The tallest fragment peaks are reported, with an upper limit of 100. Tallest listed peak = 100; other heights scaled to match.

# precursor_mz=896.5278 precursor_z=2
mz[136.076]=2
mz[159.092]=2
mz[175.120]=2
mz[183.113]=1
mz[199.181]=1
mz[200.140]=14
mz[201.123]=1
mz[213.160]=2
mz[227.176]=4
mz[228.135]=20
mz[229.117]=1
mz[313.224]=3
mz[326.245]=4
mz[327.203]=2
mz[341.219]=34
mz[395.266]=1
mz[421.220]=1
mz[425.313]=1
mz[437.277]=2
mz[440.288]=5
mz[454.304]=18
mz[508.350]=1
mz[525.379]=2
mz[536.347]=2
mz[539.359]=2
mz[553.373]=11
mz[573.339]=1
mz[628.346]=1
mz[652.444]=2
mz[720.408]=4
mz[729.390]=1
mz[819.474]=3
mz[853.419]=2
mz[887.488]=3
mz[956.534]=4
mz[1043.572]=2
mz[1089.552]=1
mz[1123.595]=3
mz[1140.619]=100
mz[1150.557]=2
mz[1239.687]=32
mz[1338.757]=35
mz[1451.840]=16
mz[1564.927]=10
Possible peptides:
1. NILIVVPSHVFGEVLR, near certain
Theoretical neutral mass: 1791.0407 Da
Precursor error: +0.2 ppm
From protein: Glycerol-3-phosphate dehydrogenase [NAD(P)+] (gpsA, A0AB37VL01)
Residues: 78-93
Species: Enterobacter cloacae
Order taken from the database: N1-I2, G12-L15
Assigned peaks: y1+ (175.120); int(IL-CO) (199.181); a2+ (200.140); int(EV-CO) (201.123); int(IV) (213.160); int(IL) (227.176); b2+ (228.135); int(EV) (229.117); a3+ (313.224); int(LIV) (326.245); b3+ (341.219); int(VPSH) (421.220); int(LIVV) (425.313); b4-NH3+ (437.277); b4+ (454.304); a5+ (525.379); b5-NH3+ (536.347); b5+ (553.373); y5+ (573.339); b6+ (652.444); y6+ (720.408); y7+ (819.474); y8+ (956.534); y9+ (1043.572); y10-NH3+ (1123.595); y10+ (1140.619); y11+ (1239.687); y12+ (1338.757); y13+ (1451.840); y14+ (1564.927)

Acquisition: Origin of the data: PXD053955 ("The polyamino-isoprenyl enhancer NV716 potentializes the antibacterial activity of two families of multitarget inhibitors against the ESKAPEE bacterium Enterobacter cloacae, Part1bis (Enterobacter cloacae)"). Organism(s): Enterobacter cloacae. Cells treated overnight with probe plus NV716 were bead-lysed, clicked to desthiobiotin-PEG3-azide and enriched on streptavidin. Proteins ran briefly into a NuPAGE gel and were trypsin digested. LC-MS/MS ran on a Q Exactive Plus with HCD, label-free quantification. Conditions of this sample: strain: ATCC 23355; material: cell lysate; extract: streptavidin enrichment of click-labelled proteins. Peptides were produced with trypsin as the protease. Run on Q Exactive Plus. The software merged each recognised isotope cluster into one peak at charge 1.